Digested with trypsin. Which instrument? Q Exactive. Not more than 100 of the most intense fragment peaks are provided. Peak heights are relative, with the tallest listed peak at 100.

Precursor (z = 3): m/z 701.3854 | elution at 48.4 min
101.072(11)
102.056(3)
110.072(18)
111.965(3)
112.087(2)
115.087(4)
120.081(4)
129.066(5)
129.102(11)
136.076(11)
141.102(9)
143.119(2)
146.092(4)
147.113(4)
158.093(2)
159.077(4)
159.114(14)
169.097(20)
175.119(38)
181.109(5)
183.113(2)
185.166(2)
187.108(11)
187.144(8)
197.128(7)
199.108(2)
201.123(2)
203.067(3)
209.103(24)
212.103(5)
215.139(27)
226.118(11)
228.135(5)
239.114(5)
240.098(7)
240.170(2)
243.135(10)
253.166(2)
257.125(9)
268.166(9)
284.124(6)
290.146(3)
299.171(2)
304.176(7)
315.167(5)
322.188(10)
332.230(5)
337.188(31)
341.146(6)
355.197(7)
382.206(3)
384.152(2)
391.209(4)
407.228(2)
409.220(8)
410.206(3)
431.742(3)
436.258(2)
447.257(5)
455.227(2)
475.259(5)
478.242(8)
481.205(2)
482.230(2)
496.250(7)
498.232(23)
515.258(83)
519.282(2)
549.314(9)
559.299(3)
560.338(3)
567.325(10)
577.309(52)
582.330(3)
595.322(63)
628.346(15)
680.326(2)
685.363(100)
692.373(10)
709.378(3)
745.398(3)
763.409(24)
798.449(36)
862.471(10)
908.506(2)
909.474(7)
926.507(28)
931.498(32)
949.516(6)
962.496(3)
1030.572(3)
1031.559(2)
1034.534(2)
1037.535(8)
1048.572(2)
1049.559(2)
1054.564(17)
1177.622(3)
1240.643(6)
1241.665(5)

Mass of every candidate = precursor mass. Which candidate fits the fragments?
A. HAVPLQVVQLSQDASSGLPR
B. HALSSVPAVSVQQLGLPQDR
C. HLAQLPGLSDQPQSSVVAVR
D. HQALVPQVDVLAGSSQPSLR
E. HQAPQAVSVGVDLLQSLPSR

B; HALSSVPAVSVQQLGLPQDR.

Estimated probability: 99%
Peak identities: 101.072 immonium Q, 110.072 immonium H, 112.087 immonium R-NH3, 141.102 PA-CO internal, 158.093 y1-NH3, 159.114 SV-CO internal, 169.097 PA internal, 175.119 y1, 181.109 a2, 183.113 LS-H2O internal, 187.108 SV internal, 197.128 VP internal, 201.123 LS internal, 209.103 b2, 226.118 PQ internal, 228.135 VQ internal, 257.125 QQ internal, 268.166 VPA internal, 290.146 y2, 299.171 QLG internal, 304.176 b3-H2O, 315.167 SVQ internal, 322.188 b3, 341.146 PQD internal, 355.197 SVPA internal, 382.206 b8(2+), 391.209 b4-H2O, 409.220 b4, 431.742 b9(2+), 475.259 b10(2+), 478.242 b5-H2O, 496.250 b5, 498.232 y4-NH3, 515.258 y4, 567.325 a6, 595.322 b6, 628.346 y5, 685.363 y6, 692.373 b7, 745.398 b8-H2O, 763.409 b8, 798.449 y7, 862.471 b9, 908.506 y8-H2O, 909.474 y8-NH3, 926.507 y8, 931.498 b10-H2O, 949.516 b10, 1030.572 b11-H2O, 1037.535 y9-NH3, 1048.572 b11, 1054.564 y9